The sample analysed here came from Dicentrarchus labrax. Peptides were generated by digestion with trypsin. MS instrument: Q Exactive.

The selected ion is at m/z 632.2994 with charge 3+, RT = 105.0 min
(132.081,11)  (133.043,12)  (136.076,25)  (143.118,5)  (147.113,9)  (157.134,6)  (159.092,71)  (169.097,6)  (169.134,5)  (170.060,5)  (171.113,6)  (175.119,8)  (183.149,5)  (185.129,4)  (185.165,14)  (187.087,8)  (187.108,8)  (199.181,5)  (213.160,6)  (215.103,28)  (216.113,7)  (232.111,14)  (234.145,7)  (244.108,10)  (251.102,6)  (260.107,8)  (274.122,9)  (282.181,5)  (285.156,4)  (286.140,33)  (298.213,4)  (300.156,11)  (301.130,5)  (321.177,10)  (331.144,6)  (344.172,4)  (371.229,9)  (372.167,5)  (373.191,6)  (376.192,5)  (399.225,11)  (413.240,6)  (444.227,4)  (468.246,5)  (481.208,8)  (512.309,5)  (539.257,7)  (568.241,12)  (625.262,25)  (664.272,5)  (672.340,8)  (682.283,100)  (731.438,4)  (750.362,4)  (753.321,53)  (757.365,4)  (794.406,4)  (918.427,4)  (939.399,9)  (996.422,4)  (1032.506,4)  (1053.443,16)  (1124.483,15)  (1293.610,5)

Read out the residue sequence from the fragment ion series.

Precursor m/z 632.2994 at 3+ works out to 1893.876 Da neutral mass.

Stepping through the y ions from the C-terminus, beginning from water plus a proton (19.018):
y1 147.113: +128.095 = K
y2 234.145: +87.032 = S
y3 321.177: +87.032 = S
y4 481.208: +160.031 = C(+57.02)
y5 568.241: +87.033 = S
y6 625.262: +57.021 = G
y7 682.283: +57.021 = G
y8 753.321: +71.038 = A
y9 939.399: +186.078 = W
y10 996.422: +57.023 = G
y11 1053.443: +57.021 = G
y12 1124.483: +71.040 = A
How far from the last y ion to MH+? 770.40 = an open gap

b fragments, read from the N-terminus, starting with one proton (1.007):
b2 215.103: +214.096 = perhaps D + V (order unknown)
b3 286.140: +71.037 = A
b4 399.225: +113.085 = L/I
b5 512.309: +113.084 = L/I
b6 672.340: +160.031 = C(+57.02)

b 672.340 plus y 1124.483 differs from the neutral mass plus two protons by 99.07 = V

These steps get as far as [gap 214.096]ALLC(cam)VAGGWAGGSC(cam)SSK, leaving the gaps open. I and L are not distinguished.

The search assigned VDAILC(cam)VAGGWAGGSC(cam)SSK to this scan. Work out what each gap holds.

VD accounts for the 214.096 gap (calc. 214.095).
Total: 1893.871 Da calculated, 1893.876 Da from the precursor.

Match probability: 0.99
Fragment annotation:
133.043 → Imm-C(cam)
143.118 → int VA-CO
147.113 → y1+
157.134 → int AI-CO
159.092 → Imm-W
171.113 → int VA
185.129 → int AI
187.108 → a2+
215.103 → b2+
216.113 → int GW-CO
232.111 → int C(cam)V-CO
234.145 → y2+
244.108 → int GW
260.107 → int C(cam)V
274.122 → int LC(cam)
285.156 → int VAGG
286.140 → b3+
298.213 → int AIL
300.156 → int DAI
301.130 → int GGW
321.177 → y3+
331.144 → int C(cam)VA
371.229 → a4+
372.167 → int AGGW
373.191 → int LC(cam)V
399.225 → b4+
413.240 → int DAIL
444.227 → int LC(cam)VA
481.208 → y4+
512.309 → b5+
568.241 → y5+
625.262 → y6+
664.272 → y7-H2O+
672.340 → b6+
682.283 → y7+
753.321 → y8+
939.399 → y9+
996.422 → y10+
1053.443 → y11+
1124.483 → y12+